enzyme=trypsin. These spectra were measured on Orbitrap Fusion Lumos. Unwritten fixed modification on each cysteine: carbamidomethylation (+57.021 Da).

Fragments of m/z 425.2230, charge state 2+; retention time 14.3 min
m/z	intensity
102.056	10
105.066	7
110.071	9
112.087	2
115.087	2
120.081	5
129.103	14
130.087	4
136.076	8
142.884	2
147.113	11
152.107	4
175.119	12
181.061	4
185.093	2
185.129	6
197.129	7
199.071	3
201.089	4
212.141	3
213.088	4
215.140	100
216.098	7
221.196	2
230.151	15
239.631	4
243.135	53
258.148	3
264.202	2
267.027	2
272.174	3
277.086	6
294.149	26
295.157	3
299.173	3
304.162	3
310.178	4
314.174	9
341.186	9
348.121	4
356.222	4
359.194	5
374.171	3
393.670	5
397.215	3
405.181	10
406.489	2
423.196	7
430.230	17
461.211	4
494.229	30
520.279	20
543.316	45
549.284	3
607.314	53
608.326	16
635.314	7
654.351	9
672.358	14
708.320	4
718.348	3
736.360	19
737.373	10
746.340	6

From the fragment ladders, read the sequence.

A precursor at m/z 425.2230 with charge 2+ means a neutral mass of 848.431 Da.

y series, read from the C-terminus, starting from water plus a proton (19.018):
y1 147.113: +128.095 = K
y2 294.149: +147.036 = M(+15.99)
y3 423.196: +129.047 = E
y4 494.229: +71.033 = A
y5 607.314: +113.085 = L/I
y6 736.360: +129.046 = E
End of the y ladder to MH+: 113.08 = L/I

For the b series, read from the N-terminus and start from a proton (1.007):
b2 243.135: +242.128 = a gap that fits E + L/I, or K + N (order open)
b3 356.222: +113.087 = L/I

The spectrum is assigned to LELAEM[Oxidation]K, calculated mass 848.431 Da. The ladders do not distinguish L from I.

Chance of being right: 99%
Ions assigned: 102.06 (Imm-E); 129.10 (y1-H2O); 130.09 (y1-NH3); 147.11 (y1); 185.13 (int. LA); 201.09 (int. AE); 215.14 (a2); 230.15 (y2-CH4SO); 243.14 (b2); 277.09 (int. EM[Oxidation]); 294.15 (y2); 295.16 (y5-H2O++); 304.16 (y5++); 314.17 (int. ELA); 348.12 (int. AEM[Oxidation]); 356.22 (b3); 359.19 (y3-CH4SO); 405.18 (y3-H2O); 423.20 (y3); 430.23 (y4-CH4SO); 461.21 (int. LAEM[Oxidation]); 494.23 (y4); 543.32 (y5-CH4SO); 607.31 (y5); 672.36 (y6-CH4SO); 718.35 (y6-H2O); 736.36 (y6)